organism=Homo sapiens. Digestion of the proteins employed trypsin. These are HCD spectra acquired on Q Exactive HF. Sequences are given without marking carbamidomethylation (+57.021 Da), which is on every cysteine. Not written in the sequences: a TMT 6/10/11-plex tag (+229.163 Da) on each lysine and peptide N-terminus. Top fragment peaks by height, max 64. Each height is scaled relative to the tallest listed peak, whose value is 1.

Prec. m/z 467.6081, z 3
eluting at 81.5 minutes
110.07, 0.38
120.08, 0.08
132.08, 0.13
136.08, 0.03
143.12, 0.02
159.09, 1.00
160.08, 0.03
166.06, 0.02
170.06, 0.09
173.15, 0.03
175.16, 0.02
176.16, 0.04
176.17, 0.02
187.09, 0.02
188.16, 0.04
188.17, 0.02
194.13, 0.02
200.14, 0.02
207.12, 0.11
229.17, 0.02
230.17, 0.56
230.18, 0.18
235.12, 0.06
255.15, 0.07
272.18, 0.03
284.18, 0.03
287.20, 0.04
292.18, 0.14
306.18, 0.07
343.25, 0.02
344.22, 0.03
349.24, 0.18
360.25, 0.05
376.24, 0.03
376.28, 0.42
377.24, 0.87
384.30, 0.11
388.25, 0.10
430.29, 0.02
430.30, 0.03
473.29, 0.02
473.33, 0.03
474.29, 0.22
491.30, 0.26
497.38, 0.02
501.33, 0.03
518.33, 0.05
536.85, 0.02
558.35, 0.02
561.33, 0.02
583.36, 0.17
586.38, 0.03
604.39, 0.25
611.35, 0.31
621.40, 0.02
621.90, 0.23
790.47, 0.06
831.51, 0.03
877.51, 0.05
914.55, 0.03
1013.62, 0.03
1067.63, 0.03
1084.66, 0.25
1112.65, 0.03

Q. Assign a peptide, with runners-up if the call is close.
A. FPHWLDK [99%]

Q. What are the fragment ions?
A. {"imm(H)": 110.07, "imm(F)": 120.08, "imm(W)": 159.09, "int(PH-CO)": 207.12, "intact tag": 230.17, "int(PH)": 235.12, "b3^2+": 306.18, "a1": 349.24, "y1": 376.28, "b1": 377.24, "y2-H2O": 473.29, "b2": 474.29, "y2": 491.30, "a3": 583.36, "y3-H2O": 586.38, "y3": 604.39, "b3": 611.35, "y4": 790.47}

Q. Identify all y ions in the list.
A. y1, y2, y3 and y4.

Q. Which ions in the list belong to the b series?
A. b1, b2 and b3.

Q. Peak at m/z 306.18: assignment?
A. m/z 306.18: b3^2+, the first 3 residues (FPH), charge 2+.

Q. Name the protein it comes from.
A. STEAP1 protein (STEAP1, Q9UHE8), residues 150 to 156; number of other genes with the same peptide: 1.